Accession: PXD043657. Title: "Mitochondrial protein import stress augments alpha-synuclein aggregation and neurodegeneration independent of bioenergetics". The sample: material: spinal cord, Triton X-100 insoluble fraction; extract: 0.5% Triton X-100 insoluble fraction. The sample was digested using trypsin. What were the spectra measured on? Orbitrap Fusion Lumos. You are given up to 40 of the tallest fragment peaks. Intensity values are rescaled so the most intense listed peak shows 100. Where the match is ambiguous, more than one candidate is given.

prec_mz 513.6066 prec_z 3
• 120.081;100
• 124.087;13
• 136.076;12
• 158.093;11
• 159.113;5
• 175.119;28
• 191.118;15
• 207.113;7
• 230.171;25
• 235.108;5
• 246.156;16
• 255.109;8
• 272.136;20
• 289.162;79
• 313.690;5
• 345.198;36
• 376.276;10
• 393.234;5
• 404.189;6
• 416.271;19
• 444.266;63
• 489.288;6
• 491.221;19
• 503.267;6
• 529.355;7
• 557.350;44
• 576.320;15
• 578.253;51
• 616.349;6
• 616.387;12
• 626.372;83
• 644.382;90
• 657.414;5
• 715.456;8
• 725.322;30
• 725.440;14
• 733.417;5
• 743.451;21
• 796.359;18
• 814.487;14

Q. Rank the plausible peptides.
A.
1) [TMT6plex]-DVLSVAFSSDNR (prob. 99%)

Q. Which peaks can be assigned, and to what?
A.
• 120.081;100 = immonium F
• 124.087;13 = ?
• 136.076;12 = ?
• 158.093;11 = y1-NH3
• 159.113;5 = ?
• 175.119;28 = y1
• 191.118;15 = ?
• 207.113;7 = int. FS-CO
• 230.171;25 = cleaved tag
• 235.108;5 = int. FS
• 246.156;16 = ?
• 255.109;8 = ?
• 272.136;20 = y2-NH3
• 289.162;79 = y2
• 313.690;5 = ?
• 345.198;36 = b1
• 376.276;10 = ?
• 393.234;5 = ?
• 404.189;6 = y3
• 416.271;19 = a2
• 444.266;63 = b2
• 489.288;6 = ?
• 491.221;19 = y4
• 503.267;6 = ?
• 529.355;7 = a3
• 557.350;44 = b3
• 576.320;15 = ?
• 578.253;51 = y5
• 616.349;6 = ?
• 616.387;12 = a4
• 626.372;83 = b4-H2O
• 644.382;90 = b4
• 657.414;5 = ?
• 715.456;8 = a5
• 725.322;30 = y6
• 725.440;14 = b5-H2O
• 733.417;5 = ?
• 743.451;21 = b5
• 796.359;18 = y7
• 814.487;14 = b6

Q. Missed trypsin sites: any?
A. No missed cleavages.

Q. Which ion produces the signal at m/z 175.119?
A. The ion at m/z 175.119 is y1, corresponding to the last residue (R), charge 1+.